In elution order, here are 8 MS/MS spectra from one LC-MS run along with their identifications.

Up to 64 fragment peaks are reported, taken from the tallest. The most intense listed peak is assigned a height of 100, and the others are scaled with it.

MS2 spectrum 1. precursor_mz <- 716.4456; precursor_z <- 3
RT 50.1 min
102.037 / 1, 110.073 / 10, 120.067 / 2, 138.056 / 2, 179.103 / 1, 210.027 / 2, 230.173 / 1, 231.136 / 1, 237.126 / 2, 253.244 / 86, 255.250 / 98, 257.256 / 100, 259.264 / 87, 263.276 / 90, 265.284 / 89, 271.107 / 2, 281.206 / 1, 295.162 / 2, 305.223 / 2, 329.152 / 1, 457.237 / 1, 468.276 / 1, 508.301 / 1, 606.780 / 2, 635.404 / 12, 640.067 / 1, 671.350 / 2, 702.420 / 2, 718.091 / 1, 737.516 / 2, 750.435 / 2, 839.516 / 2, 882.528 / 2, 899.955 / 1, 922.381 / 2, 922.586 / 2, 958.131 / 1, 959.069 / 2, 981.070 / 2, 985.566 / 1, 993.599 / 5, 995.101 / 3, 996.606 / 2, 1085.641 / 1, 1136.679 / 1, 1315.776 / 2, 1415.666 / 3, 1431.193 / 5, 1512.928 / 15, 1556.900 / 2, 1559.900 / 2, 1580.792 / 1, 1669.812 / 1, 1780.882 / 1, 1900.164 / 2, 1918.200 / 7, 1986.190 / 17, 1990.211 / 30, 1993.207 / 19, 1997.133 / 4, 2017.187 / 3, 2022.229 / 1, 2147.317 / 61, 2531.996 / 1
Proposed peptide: [TMTpro]-K[TMTpro]GGNK[TMTpro]DPSK[TMTpro], probability 0.90
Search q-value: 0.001 | Species: Cricetulus griseus | Order not shown by the fragments: G2-K5, P7-K9
Ion assignments: 2147.317 -> p | 1512.928 -> b6 | 635.404 -> y3 | 750.435 -> y4 | 737.516 -> b1

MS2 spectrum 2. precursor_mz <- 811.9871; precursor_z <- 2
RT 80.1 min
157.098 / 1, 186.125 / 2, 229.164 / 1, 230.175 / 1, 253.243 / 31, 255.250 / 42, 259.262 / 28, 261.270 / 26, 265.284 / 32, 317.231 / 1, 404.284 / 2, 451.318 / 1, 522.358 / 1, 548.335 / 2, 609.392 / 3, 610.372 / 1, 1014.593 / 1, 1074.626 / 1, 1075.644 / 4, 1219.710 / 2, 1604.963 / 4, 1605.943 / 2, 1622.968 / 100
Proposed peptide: [TMTpro]-VGSPGVNVSAK[TMTpro], probability 0.90
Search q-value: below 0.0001 | Order not shown by the fragments: G2-S3, P4-V8
Ion assignments: 1622.968 -> p | 1075.644 -> y8 | 609.392 -> y3 | 404.284 -> b1 | 548.335 -> b3 | 1219.710 -> y10 | 1014.593 -> b8 | 451.318 -> y1 | 522.358 -> y2

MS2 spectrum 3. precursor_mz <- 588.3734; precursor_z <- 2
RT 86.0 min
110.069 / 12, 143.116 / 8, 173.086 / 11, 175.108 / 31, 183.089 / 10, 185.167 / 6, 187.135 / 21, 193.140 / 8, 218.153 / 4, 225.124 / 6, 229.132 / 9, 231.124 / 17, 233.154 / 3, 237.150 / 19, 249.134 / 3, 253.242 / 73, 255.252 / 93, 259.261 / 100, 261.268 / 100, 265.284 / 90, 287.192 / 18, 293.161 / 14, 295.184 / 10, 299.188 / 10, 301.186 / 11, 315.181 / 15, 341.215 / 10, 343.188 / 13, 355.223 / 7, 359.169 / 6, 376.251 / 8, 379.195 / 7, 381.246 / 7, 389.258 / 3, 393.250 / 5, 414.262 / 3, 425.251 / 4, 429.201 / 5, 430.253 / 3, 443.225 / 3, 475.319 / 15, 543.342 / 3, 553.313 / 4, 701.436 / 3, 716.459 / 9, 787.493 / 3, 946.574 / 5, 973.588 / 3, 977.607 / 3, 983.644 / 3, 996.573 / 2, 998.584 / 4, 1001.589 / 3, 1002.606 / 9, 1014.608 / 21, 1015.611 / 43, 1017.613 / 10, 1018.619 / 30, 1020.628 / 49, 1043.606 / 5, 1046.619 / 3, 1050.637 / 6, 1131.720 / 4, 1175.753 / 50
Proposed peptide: [TMTpro]-AVLQATLR, probability 0.90
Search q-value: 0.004 | Order not shown by the fragments: L3-Q4, T6-R8
Ion assignments: 475.319 -> b2 | 716.459 -> b4 | 376.251 -> b1 | 389.258 -> y3 | 701.436 -> y6 | 787.493 -> b5

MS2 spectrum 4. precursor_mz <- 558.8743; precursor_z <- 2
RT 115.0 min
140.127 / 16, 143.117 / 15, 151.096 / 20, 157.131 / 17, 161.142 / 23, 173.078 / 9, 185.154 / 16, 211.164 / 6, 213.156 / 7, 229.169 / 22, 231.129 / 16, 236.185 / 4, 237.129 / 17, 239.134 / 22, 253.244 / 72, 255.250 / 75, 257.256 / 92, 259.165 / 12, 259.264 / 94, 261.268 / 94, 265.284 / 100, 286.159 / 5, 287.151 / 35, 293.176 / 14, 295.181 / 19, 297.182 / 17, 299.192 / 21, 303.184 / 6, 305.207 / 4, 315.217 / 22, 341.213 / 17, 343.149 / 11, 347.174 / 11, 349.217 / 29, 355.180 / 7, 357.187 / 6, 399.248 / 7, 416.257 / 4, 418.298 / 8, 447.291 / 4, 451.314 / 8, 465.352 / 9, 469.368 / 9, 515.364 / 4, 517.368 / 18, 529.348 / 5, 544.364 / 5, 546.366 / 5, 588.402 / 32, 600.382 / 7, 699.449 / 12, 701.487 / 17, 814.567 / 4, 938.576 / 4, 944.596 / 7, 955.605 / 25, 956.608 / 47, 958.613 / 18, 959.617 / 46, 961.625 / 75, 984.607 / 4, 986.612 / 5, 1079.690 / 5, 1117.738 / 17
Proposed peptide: [TMTpro]-IVALLQR, probability 0.90
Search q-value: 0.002 | Order not shown by the fragments: Q6-R7
Ion assignments: 588.402 -> b3 | 517.368 -> b2 | 701.487 -> b4 | 699.449 -> y6 | 418.298 -> b1 | 600.382 -> y5 | 529.348 -> y4 | 416.257 -> y3 | 814.567 -> b5

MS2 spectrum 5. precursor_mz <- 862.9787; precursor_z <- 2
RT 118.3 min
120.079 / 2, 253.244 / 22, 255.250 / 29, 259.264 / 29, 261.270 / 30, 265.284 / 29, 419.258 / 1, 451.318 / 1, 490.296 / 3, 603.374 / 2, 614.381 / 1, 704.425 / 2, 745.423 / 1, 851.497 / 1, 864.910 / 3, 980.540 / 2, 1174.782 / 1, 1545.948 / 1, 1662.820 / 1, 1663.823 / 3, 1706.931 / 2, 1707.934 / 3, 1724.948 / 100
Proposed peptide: [TMTpro]-NALTFEMYK[TMTpro], probability 0.90
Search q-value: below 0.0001 | Order not shown by the fragments: none
Ion assignments: 1724.948 -> p | 490.296 -> b2 | 603.374 -> b3 | 980.540 -> b6 | 704.425 -> b4 | 120.079 -> imm(F) | 745.423 -> y3 | 451.318 -> y1 | 419.258 -> b1 | 614.381 -> y2 | 851.497 -> b5

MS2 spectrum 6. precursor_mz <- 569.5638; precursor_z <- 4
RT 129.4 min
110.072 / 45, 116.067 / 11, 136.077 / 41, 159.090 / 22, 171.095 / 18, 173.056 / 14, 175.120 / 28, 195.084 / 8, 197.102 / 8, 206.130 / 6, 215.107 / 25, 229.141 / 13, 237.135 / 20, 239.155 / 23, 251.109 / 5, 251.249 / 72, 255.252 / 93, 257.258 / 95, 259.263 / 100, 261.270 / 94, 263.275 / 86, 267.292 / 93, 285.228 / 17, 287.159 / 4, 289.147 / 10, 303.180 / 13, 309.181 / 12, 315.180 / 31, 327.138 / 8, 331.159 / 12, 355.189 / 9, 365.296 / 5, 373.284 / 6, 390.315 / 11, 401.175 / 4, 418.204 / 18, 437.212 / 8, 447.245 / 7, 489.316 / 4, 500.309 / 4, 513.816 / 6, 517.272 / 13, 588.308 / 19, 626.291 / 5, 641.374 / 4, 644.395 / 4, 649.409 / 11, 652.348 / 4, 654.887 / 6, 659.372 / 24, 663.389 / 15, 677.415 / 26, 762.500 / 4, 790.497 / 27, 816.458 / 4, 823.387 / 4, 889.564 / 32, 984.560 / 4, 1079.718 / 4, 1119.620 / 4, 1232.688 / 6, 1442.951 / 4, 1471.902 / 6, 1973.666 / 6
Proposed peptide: [TMTpro]-LASTLVHLGEYQAAVDGAR, probability 0.99
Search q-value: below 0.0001 | Order not shown by the fragments: L1-T4, L8-E10, Y11-A13, G17-A18
Ion assignments: 110.072 -> imm(H) | 136.077 -> imm(Y) | 889.564 -> b6 | 175.120 -> y1 | 790.497 -> b5 | 677.415 -> b4 | 588.308 -> y6 | 418.204 -> y4 | 663.389 -> b10²⁺ | 303.180 -> y3 | 517.272 -> y5 | 437.212 -> HLGE internal | 513.816 -> b7²⁺ | 401.175 -> y4-NH3 | 762.500 -> a5

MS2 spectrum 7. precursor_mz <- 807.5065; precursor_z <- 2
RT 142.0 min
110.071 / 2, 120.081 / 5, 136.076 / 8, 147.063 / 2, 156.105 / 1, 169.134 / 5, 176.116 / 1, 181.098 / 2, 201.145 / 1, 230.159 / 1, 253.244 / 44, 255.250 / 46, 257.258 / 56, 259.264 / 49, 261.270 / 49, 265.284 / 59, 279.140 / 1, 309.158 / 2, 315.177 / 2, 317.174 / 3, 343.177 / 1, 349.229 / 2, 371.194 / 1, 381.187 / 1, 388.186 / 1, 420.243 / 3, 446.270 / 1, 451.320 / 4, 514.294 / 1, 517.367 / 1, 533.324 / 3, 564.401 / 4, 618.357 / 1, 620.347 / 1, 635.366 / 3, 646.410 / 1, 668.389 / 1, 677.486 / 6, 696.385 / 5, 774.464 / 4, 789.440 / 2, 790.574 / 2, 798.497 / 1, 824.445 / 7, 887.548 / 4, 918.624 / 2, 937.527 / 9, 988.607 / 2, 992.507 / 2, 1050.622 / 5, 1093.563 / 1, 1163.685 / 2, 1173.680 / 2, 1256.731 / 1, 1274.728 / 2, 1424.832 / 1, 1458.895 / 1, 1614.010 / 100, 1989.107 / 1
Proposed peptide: [TMTpro]-DLYQIILK[TMTpro], probability 0.90
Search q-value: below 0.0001 | Order not shown by the fragments: none
Ion assignments: 1614.010 -> p | 937.527 -> b5 | 136.076 -> imm(Y) | 824.445 -> b4 | 677.486 -> y3 | 696.385 -> b3 | 1050.622 -> b6 | 451.320 -> y1 | 564.401 -> y2 | 420.243 -> b1 | 533.324 -> b2 | 1163.685 -> b7 | 790.574 -> y4 | 918.624 -> y5 | 668.389 -> a3 | 798.497 -> p-H2O²⁺

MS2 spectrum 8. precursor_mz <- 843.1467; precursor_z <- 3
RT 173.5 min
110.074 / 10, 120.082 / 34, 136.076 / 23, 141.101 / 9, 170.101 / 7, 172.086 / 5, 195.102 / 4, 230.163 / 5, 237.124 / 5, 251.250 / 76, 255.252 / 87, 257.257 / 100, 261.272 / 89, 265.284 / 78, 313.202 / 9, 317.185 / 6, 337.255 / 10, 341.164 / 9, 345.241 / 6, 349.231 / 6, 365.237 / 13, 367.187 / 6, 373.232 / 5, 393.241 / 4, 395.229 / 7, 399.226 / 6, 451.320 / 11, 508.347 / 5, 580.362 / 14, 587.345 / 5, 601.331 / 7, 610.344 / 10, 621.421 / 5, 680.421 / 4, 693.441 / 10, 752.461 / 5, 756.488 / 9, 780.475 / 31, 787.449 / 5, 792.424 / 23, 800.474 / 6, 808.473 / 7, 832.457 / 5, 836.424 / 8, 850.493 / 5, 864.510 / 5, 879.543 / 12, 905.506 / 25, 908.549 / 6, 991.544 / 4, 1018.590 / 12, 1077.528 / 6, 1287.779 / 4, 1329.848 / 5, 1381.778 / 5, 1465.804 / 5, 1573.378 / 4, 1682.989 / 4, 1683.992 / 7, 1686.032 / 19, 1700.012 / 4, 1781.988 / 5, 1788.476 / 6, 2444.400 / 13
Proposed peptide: [TMTpro]-MLENLLNSISTQVSLEK[TMTpro], probability 0.90
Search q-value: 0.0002 | Species: Cricetulus griseus | Order not shown by the fragments: M1-N4, N7-Q12
Ion assignments: 780.475 -> y4 | 905.506 -> b5 | 792.424 -> b4 | 580.362 -> y2 | 879.543 -> y5 | 1018.590 -> b6 | 451.320 -> y1 | 693.441 -> y3

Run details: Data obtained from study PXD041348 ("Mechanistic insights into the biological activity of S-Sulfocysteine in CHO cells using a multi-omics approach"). The sample originates from Cricetulus griseus. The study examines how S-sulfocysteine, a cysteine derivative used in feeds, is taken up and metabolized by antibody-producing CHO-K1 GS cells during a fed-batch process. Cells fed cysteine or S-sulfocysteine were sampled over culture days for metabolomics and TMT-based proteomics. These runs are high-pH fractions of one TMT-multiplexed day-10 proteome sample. Recorded for this sample: run type: fraction series; strain: CHO-K1 GS; material: cells; extract: tryptic peptides, high pH reversed-phase fraction; fraction: fraction 4. Digestion was done with trypsin. Data were collected on timsTOF Pro.